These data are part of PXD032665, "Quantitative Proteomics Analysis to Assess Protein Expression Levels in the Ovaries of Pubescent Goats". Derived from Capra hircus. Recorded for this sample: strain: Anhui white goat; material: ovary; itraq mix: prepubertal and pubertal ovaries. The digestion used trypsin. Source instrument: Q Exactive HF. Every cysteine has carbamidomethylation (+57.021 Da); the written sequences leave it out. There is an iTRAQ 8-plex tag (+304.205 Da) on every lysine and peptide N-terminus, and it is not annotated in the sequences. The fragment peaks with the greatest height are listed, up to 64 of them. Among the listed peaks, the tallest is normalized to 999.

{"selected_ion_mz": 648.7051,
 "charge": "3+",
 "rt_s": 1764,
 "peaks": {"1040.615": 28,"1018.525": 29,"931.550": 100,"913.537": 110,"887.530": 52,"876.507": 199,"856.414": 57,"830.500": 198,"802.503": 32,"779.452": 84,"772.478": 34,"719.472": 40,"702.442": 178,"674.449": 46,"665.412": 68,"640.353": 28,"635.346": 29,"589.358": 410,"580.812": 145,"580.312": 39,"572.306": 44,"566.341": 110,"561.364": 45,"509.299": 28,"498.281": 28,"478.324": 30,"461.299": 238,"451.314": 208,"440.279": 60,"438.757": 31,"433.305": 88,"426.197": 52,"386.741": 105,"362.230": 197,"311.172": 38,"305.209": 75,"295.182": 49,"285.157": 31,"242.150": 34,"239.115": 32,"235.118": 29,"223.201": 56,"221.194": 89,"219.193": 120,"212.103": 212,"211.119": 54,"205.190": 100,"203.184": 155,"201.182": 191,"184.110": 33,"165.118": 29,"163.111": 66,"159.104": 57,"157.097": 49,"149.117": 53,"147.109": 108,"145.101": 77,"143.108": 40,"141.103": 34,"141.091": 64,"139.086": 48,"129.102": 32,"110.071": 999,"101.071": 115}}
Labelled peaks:
ion	m/z
imm Q	101.071
imm H	110.071
int PN	212.103
int HP	235.118
int QL	242.150
intact tag	305.209
int PNV	311.172
b1+	362.230
int PNVD	426.197
a2+	433.305
y5++	438.757
y1+	451.314
b2+	461.299
y6-H2O++	498.281
a3+	561.364
y2+	566.341
b3+	589.358
b9++	640.353
y3+	665.412
a4+	674.449
b4+	702.442
y4+	779.452
a5+	802.503
b5+	830.500
y5+	876.507
b6-H2O+	913.537
b6+	931.550
Best candidate: GVQLQTHPNVDK
Confidence in the match: very strong, 99%
PTMs: only the fixed ones
Molecular formula: C71[13C]14H142N24[15N]2O25
Theoretical neutral mass: 1943.1050 Da
Precursor error: -5.9 ppm
Source protein: Coatomer subunit delta (ARCN1, A0A452G5I4)
Position in protein: 323-334
Species: Capra hircus
Observed mass: 1943.093 Da